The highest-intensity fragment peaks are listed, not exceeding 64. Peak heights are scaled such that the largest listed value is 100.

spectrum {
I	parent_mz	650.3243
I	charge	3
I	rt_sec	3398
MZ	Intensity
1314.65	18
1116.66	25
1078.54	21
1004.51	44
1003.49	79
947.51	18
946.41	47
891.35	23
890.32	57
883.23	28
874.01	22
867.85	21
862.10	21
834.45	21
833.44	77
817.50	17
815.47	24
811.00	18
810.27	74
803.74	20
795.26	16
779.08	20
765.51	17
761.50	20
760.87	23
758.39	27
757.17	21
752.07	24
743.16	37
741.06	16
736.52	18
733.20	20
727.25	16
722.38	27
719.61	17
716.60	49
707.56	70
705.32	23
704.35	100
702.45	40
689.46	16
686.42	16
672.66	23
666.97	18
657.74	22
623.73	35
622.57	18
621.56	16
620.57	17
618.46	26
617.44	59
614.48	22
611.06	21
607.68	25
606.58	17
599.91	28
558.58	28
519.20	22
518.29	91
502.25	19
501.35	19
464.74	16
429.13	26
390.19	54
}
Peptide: LADQ[Deamidated]PNSYLLESVQGGEK
Certainty: 65%
Not ruled out: LADQPN[Deamidated]SYLLESVQGGEK (confidence 30%)
Fragment matches (best match): 390.19 is y4 | 429.13 is b4 | 518.29 is y5 | 519.20 is y5 13C | 614.48 is b11-H2O++ | 617.44 is y6 | 618.46 is y6 13C | 623.73 is b11++ | 666.97 is b12++ | 686.42 is y7-H2O | 704.35 is y7 | 705.32 is y7 13C | 707.56 is b13-H2O++ | 716.60 is b13++ | 727.25 is b7 | 760.87 is y14++ | 815.47 is y8-H2O | 833.44 is y8 | 834.45 is y8 13C | 883.23 is y16++ | 890.32 is b8 | 891.35 is b8 13C | 946.41 is y9 | 947.51 is y9 13C | 1003.49 is b9 | 1004.51 is b9 13C | 1116.66 is b10 | 1314.65 is b12-H2O

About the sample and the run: Digestion: trypsin. MS2 resolution: low (0.5 m/z tolerance).